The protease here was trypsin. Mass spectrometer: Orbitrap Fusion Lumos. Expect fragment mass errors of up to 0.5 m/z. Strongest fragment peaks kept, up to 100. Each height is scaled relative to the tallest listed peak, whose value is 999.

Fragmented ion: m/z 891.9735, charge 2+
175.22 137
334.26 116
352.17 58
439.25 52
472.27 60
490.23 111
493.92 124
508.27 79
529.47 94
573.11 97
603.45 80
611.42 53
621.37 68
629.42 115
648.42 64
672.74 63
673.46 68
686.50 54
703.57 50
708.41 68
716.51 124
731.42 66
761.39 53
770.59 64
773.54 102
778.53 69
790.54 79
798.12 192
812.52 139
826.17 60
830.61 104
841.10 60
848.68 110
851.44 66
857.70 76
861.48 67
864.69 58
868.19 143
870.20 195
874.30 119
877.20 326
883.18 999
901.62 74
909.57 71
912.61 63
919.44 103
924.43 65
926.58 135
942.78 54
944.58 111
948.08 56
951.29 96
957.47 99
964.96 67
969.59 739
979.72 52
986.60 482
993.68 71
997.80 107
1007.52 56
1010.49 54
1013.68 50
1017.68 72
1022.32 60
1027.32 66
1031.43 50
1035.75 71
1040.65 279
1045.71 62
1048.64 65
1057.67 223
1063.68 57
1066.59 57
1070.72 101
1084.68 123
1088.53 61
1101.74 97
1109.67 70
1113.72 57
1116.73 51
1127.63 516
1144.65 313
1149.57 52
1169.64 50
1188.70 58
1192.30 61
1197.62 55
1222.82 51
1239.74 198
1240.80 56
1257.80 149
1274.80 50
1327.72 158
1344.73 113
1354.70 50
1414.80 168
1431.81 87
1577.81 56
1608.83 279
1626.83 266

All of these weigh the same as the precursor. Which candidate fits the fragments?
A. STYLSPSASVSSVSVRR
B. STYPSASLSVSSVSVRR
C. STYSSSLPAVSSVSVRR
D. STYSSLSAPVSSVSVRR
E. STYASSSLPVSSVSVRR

The peptide is STYSSLSAPVSSVSVRR (D).

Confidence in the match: almost certain, 99%
Interpreted peaks:
mz,ion
175.22,y1
334.26,b3-18
352.17,b3
439.25,b4
493.92,y9^2
508.27,b5-18
529.47,y10^2
573.11,y11^2
611.42,a6
621.37,b6-18
629.42,y12^2
686.50,y6-17
703.57,y6
708.41,b7-18
716.51,y14^2
773.54,y7-17
790.54,y7
798.12,y15^2
848.68,y16^2
883.18,precursor-18^2
969.59,y9-17
986.60,y9
1040.65,y10-17
1057.67,y10
1127.63,y11-17
1144.65,y11
1149.57,b12-18
1239.74,y12-18
1257.80,y12
1327.72,y13-17
1344.73,y13
1414.80,y14-17
1431.81,y14
1577.81,y15-17
1608.83,b16